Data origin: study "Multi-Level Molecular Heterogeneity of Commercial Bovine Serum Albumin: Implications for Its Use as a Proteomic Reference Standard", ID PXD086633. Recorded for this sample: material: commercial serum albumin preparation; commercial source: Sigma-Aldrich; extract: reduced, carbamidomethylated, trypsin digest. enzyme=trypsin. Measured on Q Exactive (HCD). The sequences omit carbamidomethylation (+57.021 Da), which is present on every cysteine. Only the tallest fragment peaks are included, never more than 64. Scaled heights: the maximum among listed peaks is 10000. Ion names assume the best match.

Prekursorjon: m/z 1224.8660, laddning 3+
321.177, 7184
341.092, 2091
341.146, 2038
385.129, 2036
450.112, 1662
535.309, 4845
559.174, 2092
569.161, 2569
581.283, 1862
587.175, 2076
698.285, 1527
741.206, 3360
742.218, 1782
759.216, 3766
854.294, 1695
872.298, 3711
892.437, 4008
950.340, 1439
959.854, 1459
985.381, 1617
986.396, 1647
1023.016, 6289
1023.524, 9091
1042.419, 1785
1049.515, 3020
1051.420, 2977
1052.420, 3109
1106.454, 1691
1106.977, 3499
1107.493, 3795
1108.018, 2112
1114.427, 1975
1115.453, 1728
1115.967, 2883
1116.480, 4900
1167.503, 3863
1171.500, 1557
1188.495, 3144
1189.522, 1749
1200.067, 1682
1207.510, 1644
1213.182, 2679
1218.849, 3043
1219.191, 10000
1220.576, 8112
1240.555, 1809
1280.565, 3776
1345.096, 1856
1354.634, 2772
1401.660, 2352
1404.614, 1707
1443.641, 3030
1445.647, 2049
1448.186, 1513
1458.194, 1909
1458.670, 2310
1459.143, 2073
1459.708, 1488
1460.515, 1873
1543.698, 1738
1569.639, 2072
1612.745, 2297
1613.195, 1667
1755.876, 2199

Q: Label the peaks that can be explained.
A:
* 321.177 = y3
* 535.309 = y5
* 892.437 = y8
* 1167.503 = y10
* 1280.565 = y11
* 1443.641 = y12
* 1755.876 = y15
* 1049.515 = y18(2+)
* 1200.067 = y21(2+)
* 1543.698 = y27(2+)
* 450.112 = b3
* 587.175 = b4
* 759.216 = b6
* 872.298 = b7
* 985.381 = b8
* 1114.427 = b9
* 1460.515 = b12
* 1051.420 = b18(2+)
* 1115.453 = b19(2+)
* 1569.639 = b26(2+)
* 569.161 = b4-H2O
* 741.206 = b6-H2O
* 854.294 = b7-H2O
* 950.340 = b16-H2O(2+)
* 1042.419 = b18-H2O(2+)
* 1106.454 = b19-H2O(2+)
* 1106.977 = b19-NH3(2+)
* 1188.495 = b20-NH3(2+)
* 559.174 = a4
* 1218.849 = parent-H2O(3+)
* 1219.191 = parent-NH3(3+)

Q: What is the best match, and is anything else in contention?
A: {"ECCHGDLLECADDRADLAKYICDNQDTISSK": "99%"}